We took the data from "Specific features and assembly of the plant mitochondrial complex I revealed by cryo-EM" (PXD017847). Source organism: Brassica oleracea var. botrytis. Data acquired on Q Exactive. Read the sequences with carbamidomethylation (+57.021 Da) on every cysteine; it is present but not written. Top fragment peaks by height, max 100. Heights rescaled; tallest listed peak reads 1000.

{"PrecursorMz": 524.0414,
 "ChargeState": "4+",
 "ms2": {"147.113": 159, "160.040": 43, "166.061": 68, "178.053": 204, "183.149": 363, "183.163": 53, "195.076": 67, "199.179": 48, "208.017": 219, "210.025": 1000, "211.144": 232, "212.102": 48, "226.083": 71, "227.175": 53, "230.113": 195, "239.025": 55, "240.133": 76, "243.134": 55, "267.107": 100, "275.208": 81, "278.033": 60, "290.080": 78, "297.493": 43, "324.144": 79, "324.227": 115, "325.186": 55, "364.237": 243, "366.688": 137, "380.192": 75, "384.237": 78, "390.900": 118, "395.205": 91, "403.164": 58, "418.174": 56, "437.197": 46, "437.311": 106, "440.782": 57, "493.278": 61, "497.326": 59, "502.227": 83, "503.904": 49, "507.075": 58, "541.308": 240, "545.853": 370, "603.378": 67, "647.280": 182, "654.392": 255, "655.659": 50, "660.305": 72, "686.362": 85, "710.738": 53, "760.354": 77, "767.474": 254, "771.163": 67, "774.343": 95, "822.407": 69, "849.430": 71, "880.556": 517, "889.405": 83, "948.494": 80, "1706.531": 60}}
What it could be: {"TQKCELENPIILIHEKK": 0.99}
Calculated monoisotopic mass: 2092.1351 Da
Precursor error: +0.7 ppm
Intensity explained: 48%
Identified fragments: 147.113 [y1], 212.102 [b2-H2O], 230.113 [b2], 275.208 [y2], 324.144 [b5++], 324.227 [internal-PII], 325.186 [internal-NPI], 364.237 [y9+++], 380.192 [internal-IHE], 384.237 [y6++], 395.205 [internal-HEK], 403.164 [internal-CEL], 418.174 [internal-KCE], 437.311 [internal-PIIL], 440.782 [y7++], 493.278 [internal-LIHE], 497.326 [y8++], 502.227 [b8++], 541.308 [y4], 545.853 [y9++], 647.280 [b5], 654.392 [y5], 760.354 [b6], 767.474 [y6], 880.556 [y7], 889.405 [b7]